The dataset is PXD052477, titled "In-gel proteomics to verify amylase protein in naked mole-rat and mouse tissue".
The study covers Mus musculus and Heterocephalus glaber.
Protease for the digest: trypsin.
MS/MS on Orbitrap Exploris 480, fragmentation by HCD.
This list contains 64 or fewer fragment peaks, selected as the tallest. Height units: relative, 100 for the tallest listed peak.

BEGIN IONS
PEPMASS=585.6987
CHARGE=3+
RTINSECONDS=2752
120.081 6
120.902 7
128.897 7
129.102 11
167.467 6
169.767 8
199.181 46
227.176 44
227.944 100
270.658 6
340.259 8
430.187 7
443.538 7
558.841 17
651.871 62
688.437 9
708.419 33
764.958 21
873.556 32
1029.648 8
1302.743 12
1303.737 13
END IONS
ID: ILIIGESGVGKSSLLLR
Assignment confidence: 90%
PTMs: none
Chemical formula: C79H143N21O23
Share of listed intensity explained: 65%
Bonds covered: 7 of 16
Precursor neutral mass: 1754.074 Da
Order taken from the database: G5-E6, G8-V9, G10-K11, S12-R17
Peak assignments: 688.437: y6, 873.556: y8, 1029.648: y10, 558.841: y11 2+, 1302.743: y13, 651.871: y13 2+, 708.419: y14 2+, 764.958: y15 2+, 227.176: b2, 340.259: b3, 199.181: a2, 1303.737: y13 13C